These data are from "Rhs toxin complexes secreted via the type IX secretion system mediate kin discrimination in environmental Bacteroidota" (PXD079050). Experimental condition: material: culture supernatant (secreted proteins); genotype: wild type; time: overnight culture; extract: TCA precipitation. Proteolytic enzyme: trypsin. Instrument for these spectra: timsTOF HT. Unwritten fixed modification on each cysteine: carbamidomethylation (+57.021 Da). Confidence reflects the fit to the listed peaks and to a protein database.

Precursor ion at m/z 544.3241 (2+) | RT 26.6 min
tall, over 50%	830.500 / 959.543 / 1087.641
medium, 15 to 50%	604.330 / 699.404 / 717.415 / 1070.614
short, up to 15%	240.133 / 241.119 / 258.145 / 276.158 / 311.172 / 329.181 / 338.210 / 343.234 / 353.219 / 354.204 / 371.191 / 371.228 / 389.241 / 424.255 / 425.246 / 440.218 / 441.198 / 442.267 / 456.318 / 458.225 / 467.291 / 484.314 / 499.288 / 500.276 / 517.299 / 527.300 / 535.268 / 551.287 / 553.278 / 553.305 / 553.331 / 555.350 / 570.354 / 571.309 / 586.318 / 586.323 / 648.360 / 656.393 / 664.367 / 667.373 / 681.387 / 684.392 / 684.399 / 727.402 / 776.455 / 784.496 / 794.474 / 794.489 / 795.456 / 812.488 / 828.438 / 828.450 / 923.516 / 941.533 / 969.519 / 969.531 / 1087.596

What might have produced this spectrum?
KEIISQLEK
Est. probability: 99%
Next best: -

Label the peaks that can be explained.
- 240.133: b_2-H2O
- 241.119: b_2-NH3
- 258.145: b_2
- 276.158: y_2
- 311.172: ISQ-H2O internal
- 329.181: ISQ internal
- 343.234: a_3
- 353.219: b_3-H2O
- 354.204: b_3-NH3
- 371.191: QLE internal
- 371.228: b_3
- 389.241: y_3
- 442.267: IISQ internal
- 456.318: a_4
- 458.225: SQLE internal
- 467.291: b_4-NH3
- 484.314: b_4
- 499.288: y_4-H2O
- 500.276: y_4-NH3
- 517.299: y_4
- 553.331: b_5-H2O
- 586.318: y_5-H2O
- 604.330: y_5
- 699.404: b_6
- 717.415: y_6
- 784.496: a_7
- 794.474: b_7-H2O
- 795.456: b_7-NH3
- 812.488: b_7
- 830.500: y_7
- 923.516: b_8-H2O
- 941.533: b_8
- 959.543: y_8
- 1087.641: precursor